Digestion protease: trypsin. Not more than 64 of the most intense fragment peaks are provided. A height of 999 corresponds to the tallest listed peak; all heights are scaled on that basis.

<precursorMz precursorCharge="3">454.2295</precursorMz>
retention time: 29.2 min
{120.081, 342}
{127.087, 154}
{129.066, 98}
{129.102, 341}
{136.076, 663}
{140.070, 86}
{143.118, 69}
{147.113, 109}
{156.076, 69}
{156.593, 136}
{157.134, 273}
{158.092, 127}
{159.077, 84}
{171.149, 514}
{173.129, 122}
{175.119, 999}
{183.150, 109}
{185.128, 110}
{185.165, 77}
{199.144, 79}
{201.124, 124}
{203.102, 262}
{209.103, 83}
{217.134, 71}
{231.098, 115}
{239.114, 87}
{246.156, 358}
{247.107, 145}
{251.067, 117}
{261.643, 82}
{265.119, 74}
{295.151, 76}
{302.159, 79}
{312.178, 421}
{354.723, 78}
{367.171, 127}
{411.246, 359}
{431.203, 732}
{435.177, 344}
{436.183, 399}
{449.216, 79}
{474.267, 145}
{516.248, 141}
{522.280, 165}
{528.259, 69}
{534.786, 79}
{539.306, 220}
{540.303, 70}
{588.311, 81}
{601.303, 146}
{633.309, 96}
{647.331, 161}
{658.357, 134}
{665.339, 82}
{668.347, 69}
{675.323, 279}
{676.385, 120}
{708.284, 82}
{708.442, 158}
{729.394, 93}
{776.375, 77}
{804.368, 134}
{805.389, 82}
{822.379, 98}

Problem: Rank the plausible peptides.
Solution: EYRPFEQVHR 99%

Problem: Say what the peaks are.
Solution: 175.12 y1, 431.20 b3-H2O, 136.08 Y immonium, 312.18 y2, 411.25 y3, 120.08 F immonium, 675.32 b5-H2O, 539.31 y4, 522.28 y4-NH3, 601.30 internal-PFEQV, 516.25 b8-H2O++, 156.59 y2++, 804.37 b6-H2O, 158.09 y1-NH3, 822.38 b6, 261.64 y4-NH3++, 449.22 b3, 534.79 y8++, 295.15 y2-NH3, 265.12 a2, 668.35 y5, 528.26 b4-H2O

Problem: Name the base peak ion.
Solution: The m/z 175.119 peak is y1, meaning the last residue (R), charge 1+.